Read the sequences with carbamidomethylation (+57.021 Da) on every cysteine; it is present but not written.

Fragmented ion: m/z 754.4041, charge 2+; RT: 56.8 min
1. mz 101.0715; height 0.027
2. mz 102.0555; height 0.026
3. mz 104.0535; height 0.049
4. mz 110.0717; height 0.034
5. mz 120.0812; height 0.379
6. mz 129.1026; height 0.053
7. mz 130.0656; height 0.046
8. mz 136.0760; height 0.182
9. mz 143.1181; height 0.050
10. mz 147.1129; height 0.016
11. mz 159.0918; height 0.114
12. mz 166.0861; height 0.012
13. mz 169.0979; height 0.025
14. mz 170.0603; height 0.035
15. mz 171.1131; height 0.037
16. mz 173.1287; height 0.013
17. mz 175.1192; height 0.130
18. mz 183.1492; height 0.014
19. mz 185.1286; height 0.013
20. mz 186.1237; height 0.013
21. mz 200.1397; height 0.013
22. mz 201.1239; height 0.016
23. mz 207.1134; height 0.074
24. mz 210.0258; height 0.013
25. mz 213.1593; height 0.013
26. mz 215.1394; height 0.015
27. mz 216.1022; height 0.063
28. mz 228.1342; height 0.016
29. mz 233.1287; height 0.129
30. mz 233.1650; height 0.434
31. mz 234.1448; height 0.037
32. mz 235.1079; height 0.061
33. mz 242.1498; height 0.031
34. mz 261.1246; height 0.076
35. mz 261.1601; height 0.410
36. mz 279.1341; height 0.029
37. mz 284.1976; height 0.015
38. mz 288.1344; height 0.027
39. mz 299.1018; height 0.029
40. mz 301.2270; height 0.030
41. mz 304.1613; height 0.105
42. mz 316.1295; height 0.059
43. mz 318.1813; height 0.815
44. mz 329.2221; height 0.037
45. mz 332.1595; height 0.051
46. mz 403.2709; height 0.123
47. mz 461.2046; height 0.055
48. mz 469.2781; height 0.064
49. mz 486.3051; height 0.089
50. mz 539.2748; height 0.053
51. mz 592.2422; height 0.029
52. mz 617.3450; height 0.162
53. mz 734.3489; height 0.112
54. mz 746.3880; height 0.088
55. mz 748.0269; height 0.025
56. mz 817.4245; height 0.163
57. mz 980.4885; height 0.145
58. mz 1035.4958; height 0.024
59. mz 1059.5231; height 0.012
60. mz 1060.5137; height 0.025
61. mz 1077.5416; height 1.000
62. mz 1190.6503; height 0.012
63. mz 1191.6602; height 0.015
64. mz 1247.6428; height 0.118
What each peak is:
175.1192 y1 +R
486.3051 y4 +PLT
617.3450 y5 +M
746.3880 y6 +E
817.4245 y7 +A
980.4885 y8 +Y
1077.5416 y9 +P
539.2748 y9²⁺
1247.6428 y11 +GL
261.1601 b2 +FL
318.1813 b3 +G
469.2781 y4-NH3
1059.5231 y9-H2O
1060.5137 y9-NH3
233.1650 a2
143.1181 int(LG-CO)
171.1131 int(LG)
207.1134 int(YA-CO)
215.1394 int(LT)
233.1287 int(PY-CO)
235.1079 int(YA)
261.1246 int(PY)
284.1976 int(LGL)
332.1595 int(PYA)
461.2046 int(PYAE)
592.2422 int(PYAEM)
102.0555 imm. E
104.0535 imm. M
120.0812 imm. F
136.0760 imm. Y
Possible identities: {"FLGLPYAEMPLTR": "99%"}
Mods: none
Chemical formula: C71H110N16O18S
Intensity explained: 80%
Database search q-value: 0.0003
Precursor neutral mass: 1506.794 Da

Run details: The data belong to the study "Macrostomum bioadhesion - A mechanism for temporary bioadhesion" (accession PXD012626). Material from Macrostomum lignano was analysed. Protein digestion was performed with trypsin. Recorded with HCD fragmentation (instrument: Q Exactive).